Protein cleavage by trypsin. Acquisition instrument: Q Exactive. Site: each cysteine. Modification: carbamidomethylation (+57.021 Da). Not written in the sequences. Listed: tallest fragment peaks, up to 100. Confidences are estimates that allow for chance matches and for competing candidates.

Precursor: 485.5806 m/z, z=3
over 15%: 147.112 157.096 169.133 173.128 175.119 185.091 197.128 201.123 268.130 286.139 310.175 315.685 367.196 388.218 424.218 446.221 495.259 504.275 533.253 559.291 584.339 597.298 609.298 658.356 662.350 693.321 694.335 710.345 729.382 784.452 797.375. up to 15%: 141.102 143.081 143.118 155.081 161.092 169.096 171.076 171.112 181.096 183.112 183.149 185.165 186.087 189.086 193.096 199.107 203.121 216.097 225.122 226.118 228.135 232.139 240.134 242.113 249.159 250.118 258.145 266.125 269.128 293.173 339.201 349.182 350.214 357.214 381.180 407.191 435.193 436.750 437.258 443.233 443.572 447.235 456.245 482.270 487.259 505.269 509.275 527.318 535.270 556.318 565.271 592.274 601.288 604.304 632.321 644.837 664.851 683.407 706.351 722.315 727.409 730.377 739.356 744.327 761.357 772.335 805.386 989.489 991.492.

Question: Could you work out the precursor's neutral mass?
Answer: Mass (neutral) 1453.720 Da, computed as (m/z − 1.00728) × 3.

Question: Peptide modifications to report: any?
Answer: No, there is none to report.

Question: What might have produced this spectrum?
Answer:
- MKELGVSTNANYK: 0.99

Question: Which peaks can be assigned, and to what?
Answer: 147.11 -> y1, 310.18 -> y2, 357.21 -> int. LGVS, 407.19 -> y3-NH3, 424.22 -> y3, 495.26 -> y4, 559.29 -> b5, 592.27 -> y5-NH3, 609.30 -> y5, 658.36 -> b6, 662.35 -> y12++, 693.32 -> y6-NH3, 710.35 -> y6, 797.38 -> y7